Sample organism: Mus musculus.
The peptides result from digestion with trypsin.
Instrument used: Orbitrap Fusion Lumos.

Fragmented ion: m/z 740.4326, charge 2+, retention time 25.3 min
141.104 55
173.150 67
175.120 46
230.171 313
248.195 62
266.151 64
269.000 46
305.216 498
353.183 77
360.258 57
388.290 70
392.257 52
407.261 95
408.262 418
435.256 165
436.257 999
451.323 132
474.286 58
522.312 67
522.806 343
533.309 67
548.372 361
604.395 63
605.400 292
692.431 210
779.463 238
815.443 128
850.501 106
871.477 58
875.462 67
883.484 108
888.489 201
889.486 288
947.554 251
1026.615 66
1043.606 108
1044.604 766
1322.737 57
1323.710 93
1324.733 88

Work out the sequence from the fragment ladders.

Precursor m/z 740.4326, charge 2+, neutral mass 1478.851 Da.

y series from the C-terminal end, starting value H2O + H+ (19.018):
y1 451.323: +432.305 = K(+304.21)
y2 548.372: +97.049 = P
y3 605.400: +57.028 = G
y4 692.431: +87.031 = S
y5 779.463: +87.032 = S
y6 850.501: +71.038 = A
y7 947.554: +97.053 = P
y8 1044.604: +97.050 = P
Whole peptide (MH+) minus the last y ion: 435.25 = M with the terminal +304.21

Beginning at a proton (1.007), read the b ions from the N-terminus:
b1 436.257: +435.250 = M with the terminal +304.21
b2 533.309: +97.052 = P
b ion 875.462: +342.153 = residues not identified by this step
Last b -> MH+ - H2O (whole peptide): 586.39 = residues not identified by this step

The spectrum matches [TMTpro]-MPPASSGPK[TMTpro], whose calculated mass is 1478.841 Da.

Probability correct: 99%
Ion assignments: b1 = 436.26, y8 = 1044.60, whole tag = 305.22, a1 = 408.26, y2 = 548.37, y8++ = 522.81, y3 = 605.40, y7 = 947.55, y5 = 779.46, y4 = 692.43, y1 = 451.32, y6 = 850.50, int PPAS = 353.18, b6 = 875.46, b2 = 533.31, y8-H2O = 1026.62, int PPA = 266.15, y7++ = 474.29